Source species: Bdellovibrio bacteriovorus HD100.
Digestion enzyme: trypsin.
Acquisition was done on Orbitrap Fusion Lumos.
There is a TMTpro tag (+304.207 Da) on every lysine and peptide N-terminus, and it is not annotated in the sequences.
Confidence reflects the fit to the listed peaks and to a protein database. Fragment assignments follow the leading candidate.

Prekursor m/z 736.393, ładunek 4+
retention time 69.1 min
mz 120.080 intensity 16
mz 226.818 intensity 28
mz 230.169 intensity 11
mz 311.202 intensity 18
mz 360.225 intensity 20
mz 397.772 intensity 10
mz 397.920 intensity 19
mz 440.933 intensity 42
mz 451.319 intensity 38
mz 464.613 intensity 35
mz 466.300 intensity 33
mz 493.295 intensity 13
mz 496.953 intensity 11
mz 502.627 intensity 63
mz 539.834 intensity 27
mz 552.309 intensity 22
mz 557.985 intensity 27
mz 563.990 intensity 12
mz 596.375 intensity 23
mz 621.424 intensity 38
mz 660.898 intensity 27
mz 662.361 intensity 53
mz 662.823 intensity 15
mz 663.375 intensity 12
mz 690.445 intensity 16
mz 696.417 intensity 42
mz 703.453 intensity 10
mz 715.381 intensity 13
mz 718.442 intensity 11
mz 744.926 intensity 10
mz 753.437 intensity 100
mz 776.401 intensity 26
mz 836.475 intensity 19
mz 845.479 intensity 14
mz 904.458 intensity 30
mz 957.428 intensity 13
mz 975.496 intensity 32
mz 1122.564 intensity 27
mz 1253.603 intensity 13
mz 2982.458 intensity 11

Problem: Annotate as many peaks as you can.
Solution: y5 = 662.361, y6 = 776.401, y7 = 904.458, y8 = 975.496, y9 = 1122.564, y10 = 1253.603, b2(2+) = 397.772, b3(2+) = 466.300, b3(3+) = 311.202, b4(2+) = 539.834, b4(3+) = 360.225, b5(2+) = 596.375, b5(3+) = 397.920, b6(2+) = 660.898, b6(3+) = 440.933, b7(2+) = 696.417, b7(3+) = 464.613, b8(2+) = 753.437, b8(3+) = 502.627, b10(2+) = 845.479, b10(3+) = 563.990, b8-NH3(2+) = 744.926, b10-H2O(2+) = 836.475, Imm-F = 120.080

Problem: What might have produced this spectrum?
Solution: GKHFLEANPSMFAQNPNYLR
Confidence: 99%

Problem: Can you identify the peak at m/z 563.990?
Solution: Ion b10(3+) is the peak at m/z 563.990: the first 10 residues (GKHFLEANPS), charge 3+.